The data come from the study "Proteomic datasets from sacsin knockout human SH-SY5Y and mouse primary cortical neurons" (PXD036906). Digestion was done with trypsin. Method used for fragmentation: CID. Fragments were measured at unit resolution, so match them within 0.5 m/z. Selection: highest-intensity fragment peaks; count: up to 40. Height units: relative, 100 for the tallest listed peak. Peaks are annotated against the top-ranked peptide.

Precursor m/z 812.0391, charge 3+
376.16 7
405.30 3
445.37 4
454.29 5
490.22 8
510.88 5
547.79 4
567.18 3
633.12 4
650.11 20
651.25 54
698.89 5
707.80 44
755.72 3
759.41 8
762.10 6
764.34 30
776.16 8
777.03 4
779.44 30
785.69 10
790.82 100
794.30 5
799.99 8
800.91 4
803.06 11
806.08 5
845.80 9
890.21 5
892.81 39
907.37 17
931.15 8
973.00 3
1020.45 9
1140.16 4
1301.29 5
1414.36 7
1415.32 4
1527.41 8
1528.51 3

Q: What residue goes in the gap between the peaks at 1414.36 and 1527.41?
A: Taking the difference yields 113.05, in agreement with leucine or isoleucine (L/I), residue mass 113.08.

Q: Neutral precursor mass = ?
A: Using (m/z − 1.00728) × 3, the mass is 2433.095 Da.

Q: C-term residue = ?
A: That is lysine (K).

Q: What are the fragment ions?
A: 376.16 = y1 +K(+229.16) | 490.22 = y2 +N | 650.11 = y3 +C(+57.02) | 779.44 = y4 +E | 907.37 = y5 +Q | 454.29 = y5++ | 1020.45 = y6 +L | 510.88 = y6++ | 567.18 = y7++ +L | 1301.29 = b8 | 651.25 = b8++ | 1414.36 = b9 +L | 707.80 = b9++ | 1527.41 = b10 +L | 764.34 = b10++ | 892.81 = b12++ +QE | 973.00 = b13++ +C(+57.02) | 698.89 = b9-H2O++ | 806.08 = precursor-H2O+++ | 1415.32 = b9 13C | 1528.51 = b10 13C

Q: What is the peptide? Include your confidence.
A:
* (+229.16)-C(+57.02)NC(+57.02)DC(+57.02)TNFLLQEC(+57.02)NK(+229.16) - confident, 99%

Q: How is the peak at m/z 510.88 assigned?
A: The identity of the m/z 510.88 peak is y6++: the last 6 residues (LQECNK), charge 2+.

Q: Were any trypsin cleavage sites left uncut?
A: None.